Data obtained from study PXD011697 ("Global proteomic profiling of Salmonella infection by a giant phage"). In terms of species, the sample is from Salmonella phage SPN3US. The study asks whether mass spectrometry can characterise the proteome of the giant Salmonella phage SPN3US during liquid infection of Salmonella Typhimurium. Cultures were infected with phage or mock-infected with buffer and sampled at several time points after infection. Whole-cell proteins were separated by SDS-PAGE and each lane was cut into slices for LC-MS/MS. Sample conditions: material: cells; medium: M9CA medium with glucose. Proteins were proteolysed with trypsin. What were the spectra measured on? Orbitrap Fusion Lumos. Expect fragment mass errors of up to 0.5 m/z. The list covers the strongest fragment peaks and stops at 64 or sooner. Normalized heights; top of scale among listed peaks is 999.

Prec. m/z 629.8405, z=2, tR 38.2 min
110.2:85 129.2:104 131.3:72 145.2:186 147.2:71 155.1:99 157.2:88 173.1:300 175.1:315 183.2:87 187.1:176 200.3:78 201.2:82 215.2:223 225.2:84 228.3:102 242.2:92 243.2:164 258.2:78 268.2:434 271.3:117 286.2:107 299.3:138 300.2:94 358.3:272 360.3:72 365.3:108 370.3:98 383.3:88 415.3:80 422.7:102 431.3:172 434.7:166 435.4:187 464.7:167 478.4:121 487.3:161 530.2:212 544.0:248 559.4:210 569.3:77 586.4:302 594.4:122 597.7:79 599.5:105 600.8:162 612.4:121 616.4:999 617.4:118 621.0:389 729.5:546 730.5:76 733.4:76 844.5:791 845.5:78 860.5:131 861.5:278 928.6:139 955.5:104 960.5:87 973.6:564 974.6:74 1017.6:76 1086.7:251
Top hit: ATLEDLGQAK(cam)R
Probability: 90%
Lower-ranked matches: n/a
Modifications: carbamidomethylation on K10; Elemental formula: C52H91N17O19; Monoisotopic mass: 1257.6677 Da; Precursor error: -1.0 ppm; Cleavages seen: 10 of 10; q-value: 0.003
Peak identities: [(145.2, "a2"), (155.1, "b2-H2O"), (157.2, "y1-H2O"), (173.1, "b2"), (175.1, "y1"), (258.2, "a3"), (268.2, "b3-H2O"), (286.2, "b3"), (360.3, "y2"), (365.3, "y6++"), (415.3, "b4"), (431.3, "y3"), (487.3, "y8++"), (530.2, "b5"), (544.0, "y9++"), (559.4, "y4"), (594.4, "y10++"), (616.4, "y5"), (617.4, "y5 isotope"), (621.0, "precursor-H2O++"), (729.5, "y6"), (730.5, "y6 isotope"), (844.5, "y7"), (845.5, "y7 isotope"), (955.5, "y8-H2O"), (973.6, "y8"), (974.6, "y8 isotope"), (1086.7, "y9")]